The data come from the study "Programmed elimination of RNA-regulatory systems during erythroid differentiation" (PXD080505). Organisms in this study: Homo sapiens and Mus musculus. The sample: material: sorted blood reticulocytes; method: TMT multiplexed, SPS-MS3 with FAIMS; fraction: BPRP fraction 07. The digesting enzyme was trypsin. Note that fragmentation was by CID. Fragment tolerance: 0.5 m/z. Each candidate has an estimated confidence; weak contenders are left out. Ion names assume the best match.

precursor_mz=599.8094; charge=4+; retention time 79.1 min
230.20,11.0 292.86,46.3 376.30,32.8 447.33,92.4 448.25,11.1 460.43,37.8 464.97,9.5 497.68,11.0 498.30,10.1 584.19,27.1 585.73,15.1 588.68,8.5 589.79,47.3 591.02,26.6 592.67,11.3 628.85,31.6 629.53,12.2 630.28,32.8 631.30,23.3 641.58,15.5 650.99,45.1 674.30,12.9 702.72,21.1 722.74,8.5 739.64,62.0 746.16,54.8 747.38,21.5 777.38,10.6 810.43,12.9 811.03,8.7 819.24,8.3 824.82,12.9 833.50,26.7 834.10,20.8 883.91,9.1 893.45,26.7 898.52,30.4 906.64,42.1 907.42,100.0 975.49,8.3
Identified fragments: 376.30 (y1); 447.33 (y2); 584.19 (y3); 292.86 (y3 2+); 460.43 (y6 2+); 585.73 (y8 2+); 628.85 (y9 2+); 702.72 (y10 2+); 746.16 (y11 2+); 810.43 (y12 2+); 883.91 (y13 2+); 589.79 (y13 3+); 630.28 (b4); 777.38 (b5); 739.64 (b11 2+); 833.50 (b13 2+); 907.42 (b14 2+); 975.49 (b15 2+ or b7-H2O); 448.25 (y2 M+1)
Possible identities:
#1 (tmt)-VATEFESFSLDSTFHAK(tmt), carrying a sodium ion in place of a proton (+21.982 Da) at an undetermined site (prob. 90%)
Source protein: Caspase-3 (Casp3, P70677); Species: Mus musculus